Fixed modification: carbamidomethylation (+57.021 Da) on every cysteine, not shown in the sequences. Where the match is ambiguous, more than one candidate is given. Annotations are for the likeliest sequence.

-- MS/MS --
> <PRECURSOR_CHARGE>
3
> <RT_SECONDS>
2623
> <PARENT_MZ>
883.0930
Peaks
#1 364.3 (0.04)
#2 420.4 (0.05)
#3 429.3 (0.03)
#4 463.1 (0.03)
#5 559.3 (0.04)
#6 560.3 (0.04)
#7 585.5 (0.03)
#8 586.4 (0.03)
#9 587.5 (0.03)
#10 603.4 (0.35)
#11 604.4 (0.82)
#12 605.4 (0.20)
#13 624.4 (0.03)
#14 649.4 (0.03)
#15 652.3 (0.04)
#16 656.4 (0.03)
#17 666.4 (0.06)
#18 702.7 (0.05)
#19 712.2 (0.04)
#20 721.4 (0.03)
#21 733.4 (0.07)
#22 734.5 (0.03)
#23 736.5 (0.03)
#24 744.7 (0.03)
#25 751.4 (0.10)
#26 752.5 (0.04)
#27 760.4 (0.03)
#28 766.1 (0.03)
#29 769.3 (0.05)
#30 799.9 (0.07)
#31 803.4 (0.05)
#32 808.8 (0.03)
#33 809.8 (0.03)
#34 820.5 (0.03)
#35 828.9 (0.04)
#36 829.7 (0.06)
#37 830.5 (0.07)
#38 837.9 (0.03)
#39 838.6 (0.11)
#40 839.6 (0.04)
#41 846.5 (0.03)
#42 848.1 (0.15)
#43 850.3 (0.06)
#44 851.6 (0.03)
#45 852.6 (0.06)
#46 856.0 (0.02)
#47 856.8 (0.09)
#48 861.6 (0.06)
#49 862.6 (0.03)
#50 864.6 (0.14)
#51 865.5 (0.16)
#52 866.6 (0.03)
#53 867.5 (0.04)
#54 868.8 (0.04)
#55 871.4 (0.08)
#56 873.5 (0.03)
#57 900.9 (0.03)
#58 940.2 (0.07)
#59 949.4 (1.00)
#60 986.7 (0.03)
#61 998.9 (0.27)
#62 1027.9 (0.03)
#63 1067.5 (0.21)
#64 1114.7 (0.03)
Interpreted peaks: y12^2 721.4, y17^2 998.9, y18^2 +H 1067.5, b5 652.3, b6 +V 751.4, b10^2 603.4, b15^2 856.8, b7 or b15-17^2 848.1, b8 or y16^2 949.4, b6 13C 752.5
Peptide: YSTYHVPTKEETSTSYAELRER (0.90)
Molecular formula: C115H175N31O41 | Calculated mass: 2646.2562 Da | Cleavages seen: 5 of 21 | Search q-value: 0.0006 | Neutral mass: 2646.257 Da | Order not fixed by the main ion series: Y1-Y4, P7-E10, E11-S15, Y16-R22

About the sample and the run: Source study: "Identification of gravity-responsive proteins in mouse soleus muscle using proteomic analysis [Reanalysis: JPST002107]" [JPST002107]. Taxonomy: Mus musculus. Proteomic study of mouse soleus muscle under altered gravity (spaceflight, hypergravity and hindlimb unloading) to find gravity-responsive proteins linked to muscle and bone loss. Muscles from male C57BL/6J mice were analysed against matched controls, and soluble and insoluble protein fractions appear to have been measured separately. Sample conditions: strain: C57BL/6J; material: soleus muscle; treatment: hindlimb unloading. Cleavage enzyme: trypsin. MS instrument: LTQ Orbitrap Elite. MS2 resolution: low (0.5 m/z tolerance).